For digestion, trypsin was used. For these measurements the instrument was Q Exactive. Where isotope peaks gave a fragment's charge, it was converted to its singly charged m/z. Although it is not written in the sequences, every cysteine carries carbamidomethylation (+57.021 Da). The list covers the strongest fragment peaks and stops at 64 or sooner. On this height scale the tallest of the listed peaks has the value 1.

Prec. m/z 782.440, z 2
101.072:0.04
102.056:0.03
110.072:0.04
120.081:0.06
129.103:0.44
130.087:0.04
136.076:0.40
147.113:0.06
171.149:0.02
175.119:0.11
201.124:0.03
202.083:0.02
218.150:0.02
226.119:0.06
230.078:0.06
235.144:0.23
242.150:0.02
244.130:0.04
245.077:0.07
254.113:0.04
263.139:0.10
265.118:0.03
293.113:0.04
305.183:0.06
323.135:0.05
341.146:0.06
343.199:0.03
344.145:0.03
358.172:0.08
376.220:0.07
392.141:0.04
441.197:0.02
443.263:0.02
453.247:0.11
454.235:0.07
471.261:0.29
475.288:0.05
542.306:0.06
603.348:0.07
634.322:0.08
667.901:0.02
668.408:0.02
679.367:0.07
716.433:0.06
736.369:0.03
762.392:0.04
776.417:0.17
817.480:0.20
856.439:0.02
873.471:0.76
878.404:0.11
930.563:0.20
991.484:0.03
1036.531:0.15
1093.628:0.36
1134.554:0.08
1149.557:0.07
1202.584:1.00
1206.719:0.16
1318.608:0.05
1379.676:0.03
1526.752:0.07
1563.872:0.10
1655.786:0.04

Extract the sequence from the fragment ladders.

Neutral mass 1562.865 Da (precursor m/z 782.440, 2+).

y ions, from the C-terminus, starting at water plus a proton (19.018):
y1 147.113: +128.095 = K
y2 218.150: +71.037 = A
y3 305.183: +87.033 = S
y4 376.220: +71.037 = A
y5 475.288: +99.068 = V
y6 603.348: +128.060 = Q
y7 716.433: +113.085 = L/I
y8 817.480: +101.047 = T
y9 930.563: +113.083 = L/I
y10 1093.628: +163.065 = Y
y11 1206.719: +113.091 = L/I
Step from the last y ion to MH+: 357.15 = an open gap

The b series is read from the N-terminus and starts from a proton (1.007):
b2 230.078: +229.071 = perhaps D + N (order unknown)
b3 358.172: +128.094 = K
b4 471.261: +113.089 = L/I
b5 634.322: +163.061 = Y

From these steps alone: <229.071>KLYLTLQVASAK. I and L are not distinguished.

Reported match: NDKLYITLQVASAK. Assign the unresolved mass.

229.071 = ND (calculated 229.070)
Its calculated mass is 1562.867 Da, and the precursor gives 1562.865.

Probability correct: 99%
Fragment matches:
y1-H2O: 129.103
imm. Y: 136.076
y10: 1093.628
b4: 471.261
y8: 817.480
y9: 930.563
y11: 1206.719
b4-H2O: 453.247
precursor: 1563.872
b5: 634.322
b3: 358.172
y4: 376.220
y6: 603.348
b4-NH3: 454.235
y1: 147.113
y7: 716.433
y3: 305.183
b3-NH3: 341.146
b2: 230.078
y5: 475.288
y1-NH3: 130.087
imm. Q: 101.072
int(TLQ): 343.199
y2-NH3: 201.124
y2: 218.150
a2: 202.083
a4: 443.263